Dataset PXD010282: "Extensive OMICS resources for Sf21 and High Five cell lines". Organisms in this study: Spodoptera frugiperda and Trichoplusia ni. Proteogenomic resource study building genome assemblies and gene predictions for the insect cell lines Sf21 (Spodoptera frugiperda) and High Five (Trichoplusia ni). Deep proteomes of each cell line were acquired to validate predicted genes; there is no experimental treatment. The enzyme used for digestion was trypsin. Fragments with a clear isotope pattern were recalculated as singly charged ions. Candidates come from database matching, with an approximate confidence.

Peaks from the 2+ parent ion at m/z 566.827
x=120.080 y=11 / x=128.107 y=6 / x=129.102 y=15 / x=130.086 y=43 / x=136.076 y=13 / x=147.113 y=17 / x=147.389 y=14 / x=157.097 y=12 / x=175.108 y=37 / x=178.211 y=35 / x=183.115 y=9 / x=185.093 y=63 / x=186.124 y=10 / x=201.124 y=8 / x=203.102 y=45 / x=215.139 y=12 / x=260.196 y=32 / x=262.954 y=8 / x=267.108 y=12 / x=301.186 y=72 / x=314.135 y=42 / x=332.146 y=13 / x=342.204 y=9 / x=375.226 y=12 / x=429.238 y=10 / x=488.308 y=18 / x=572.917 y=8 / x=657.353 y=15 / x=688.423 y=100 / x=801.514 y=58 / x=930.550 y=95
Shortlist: {"TTEISILDIK": "99%"}
Cleavages seen: 7 of 9
Protein: F-box only protein 21-like (LOC113508012, A0A7E5X2Z7)
Residues: 106-115
Protein's organism: Trichoplusia ni
Precursor neutral mass: 1131.639 Da
What each peak is: 147.113 -> y_1; 260.196 -> y_2; 375.226 -> y_3; 488.308 -> y_4; 688.423 -> y_6; 801.514 -> y_7; 930.550 -> y_8; 203.102 -> b_2; 332.146 -> b_3; 129.102 -> y_1-H2O; 130.086 -> y_1-NH3; 185.093 -> b_2-H2O; 314.135 -> b_3-H2O; 175.108 -> a_2; 183.115 -> int(IS-H2O); 201.124 -> int(IS); 342.204 -> int(ILD); 429.238 -> int(SILD)